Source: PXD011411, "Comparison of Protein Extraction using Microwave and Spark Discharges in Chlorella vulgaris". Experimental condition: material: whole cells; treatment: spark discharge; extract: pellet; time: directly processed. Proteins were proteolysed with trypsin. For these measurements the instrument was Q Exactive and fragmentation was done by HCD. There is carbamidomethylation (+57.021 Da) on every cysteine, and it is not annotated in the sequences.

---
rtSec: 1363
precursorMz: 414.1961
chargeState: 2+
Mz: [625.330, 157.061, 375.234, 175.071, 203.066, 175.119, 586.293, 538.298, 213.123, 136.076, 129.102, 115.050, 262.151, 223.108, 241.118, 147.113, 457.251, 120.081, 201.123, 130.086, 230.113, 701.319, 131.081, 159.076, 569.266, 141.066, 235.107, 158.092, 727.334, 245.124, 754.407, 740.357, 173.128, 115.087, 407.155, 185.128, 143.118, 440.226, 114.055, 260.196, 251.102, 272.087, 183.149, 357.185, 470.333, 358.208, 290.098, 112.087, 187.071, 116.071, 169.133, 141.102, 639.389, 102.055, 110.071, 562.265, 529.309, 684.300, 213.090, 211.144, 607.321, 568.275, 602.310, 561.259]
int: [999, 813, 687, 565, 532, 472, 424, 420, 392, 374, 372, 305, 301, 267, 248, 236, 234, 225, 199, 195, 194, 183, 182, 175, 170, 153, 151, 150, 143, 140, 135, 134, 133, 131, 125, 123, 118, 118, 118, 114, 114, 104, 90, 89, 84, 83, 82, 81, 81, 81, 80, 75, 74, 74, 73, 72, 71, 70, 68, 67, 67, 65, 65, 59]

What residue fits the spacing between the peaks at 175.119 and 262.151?
Difference 87.032, in line with serine (S) (residue mass 87.032).

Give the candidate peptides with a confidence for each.
1. SDSYLSR (confidence 0.90)

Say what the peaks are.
{"112.087": "imm(R-NH3)", "136.076": "imm(Y)", "158.092": "y1-NH3", "175.071": "a2", "175.119": "y1", "203.066": "b2", "245.124": "y2-NH3", "262.151": "y2", "272.087": "b3-H2O", "290.098": "b3", "358.208": "y3-NH3", "375.234": "y3", "538.298": "y4", "607.321": "y5-H2O", "625.330": "y5", "740.357": "y6"}

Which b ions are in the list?
b2 and b3.